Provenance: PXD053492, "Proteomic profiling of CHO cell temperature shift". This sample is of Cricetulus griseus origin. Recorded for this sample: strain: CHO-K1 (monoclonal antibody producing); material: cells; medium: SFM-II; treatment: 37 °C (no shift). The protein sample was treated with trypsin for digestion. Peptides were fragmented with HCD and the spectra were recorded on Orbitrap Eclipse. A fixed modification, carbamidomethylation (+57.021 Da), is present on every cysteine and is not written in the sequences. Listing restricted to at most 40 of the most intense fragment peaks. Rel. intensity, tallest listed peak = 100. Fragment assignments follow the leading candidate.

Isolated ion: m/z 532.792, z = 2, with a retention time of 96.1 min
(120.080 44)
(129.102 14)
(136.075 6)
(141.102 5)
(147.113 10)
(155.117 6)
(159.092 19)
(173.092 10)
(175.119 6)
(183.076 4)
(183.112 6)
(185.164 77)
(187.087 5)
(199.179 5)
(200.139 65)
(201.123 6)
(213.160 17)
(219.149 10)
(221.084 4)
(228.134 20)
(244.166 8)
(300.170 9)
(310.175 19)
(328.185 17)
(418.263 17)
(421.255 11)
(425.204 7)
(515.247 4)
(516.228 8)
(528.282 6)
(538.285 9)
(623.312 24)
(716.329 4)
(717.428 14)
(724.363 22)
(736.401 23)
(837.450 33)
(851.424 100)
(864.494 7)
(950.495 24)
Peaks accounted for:
147.113 → y1
310.175 → y2
425.204 → y3
538.285 → y4
724.363 → y5
837.450 → y6
228.134 → b2
129.102 → y1-18
200.139 → a2
528.282 → LWLD internal
136.075 → imm Y
159.092 → imm W
Possible identities:
- NILWLDYK, 99%
Theoretical neutral mass: 1063.5702 Da | Matched intensity: 32% | Bonds covered: 6 of 7 | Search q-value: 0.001 | Measured neutral mass: 1063.569 Da | Termini: one end was not made by the enzyme | Order not shown by the fragments: N1-I2